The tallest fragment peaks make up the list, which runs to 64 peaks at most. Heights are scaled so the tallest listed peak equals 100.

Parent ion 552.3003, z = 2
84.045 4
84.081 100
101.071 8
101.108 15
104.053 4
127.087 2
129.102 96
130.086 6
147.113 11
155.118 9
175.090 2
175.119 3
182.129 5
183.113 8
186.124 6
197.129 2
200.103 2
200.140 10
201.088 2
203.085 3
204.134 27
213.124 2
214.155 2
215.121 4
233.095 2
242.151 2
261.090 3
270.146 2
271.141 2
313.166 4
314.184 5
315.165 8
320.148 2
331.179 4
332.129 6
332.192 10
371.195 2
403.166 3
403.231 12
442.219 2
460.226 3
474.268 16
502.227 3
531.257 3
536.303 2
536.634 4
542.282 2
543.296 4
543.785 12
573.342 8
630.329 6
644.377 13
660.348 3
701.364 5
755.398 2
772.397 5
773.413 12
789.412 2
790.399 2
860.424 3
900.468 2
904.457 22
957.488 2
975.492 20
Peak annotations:
Imm-E-H2O: 84.045
Imm-K-NH3: 84.081
Imm-Q: 101.071
a1: 101.108
Imm-M: 104.053
y1-H2O: 129.102
y1-NH3: 130.086
y1: 147.113
int AM-CO: 175.090
b2-H2O: 182.129
b2-NH3: 183.113
y2-H2O: 186.124
int AQ: 200.103
b2: 200.140
int EA: 201.088
int AM: 203.085
y2: 204.134
int ME-CO: 233.095
int AVA: 242.151
int ME: 261.090
int AAQ: 271.141
b3-H2O: 313.166
y3-H2O: 314.184
y3-NH3: 315.165
b3: 331.179
int AME: 332.129
y3: 332.192
int EAVA: 371.195
int AMEA: 403.166
y4: 403.231
b4-H2O: 442.219
b4: 460.226
y5: 474.268
b5: 531.257
p-H2O^2: 543.296
p-NH3^2: 543.785
y6: 573.342
b6: 630.329
y7: 644.377
b7: 701.364
y8-H2O: 755.398
b8: 772.397
y8: 773.413
b9: 900.468
y9: 904.457
b10: 957.488
y10: 975.492
Assignment: KAMEAVAAQGK, very high, 99%
Mods: none; Monoisotopic mass: 1102.5805 Da; Precursor error: +5.0 ppm; Explained intensity: 91%; Bond coverage: 10 of 10; Precursor neutral mass: 1102.586 Da; Order taken from the database: none

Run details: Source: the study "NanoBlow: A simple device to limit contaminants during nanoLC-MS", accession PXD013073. Derived from Mus musculus. Conditions of this sample: material: brain tryptic digest; dose: 500 ng peptide injected. Enzyme: trypsin. Spectra from Q Exactive, fragmentation method HCD.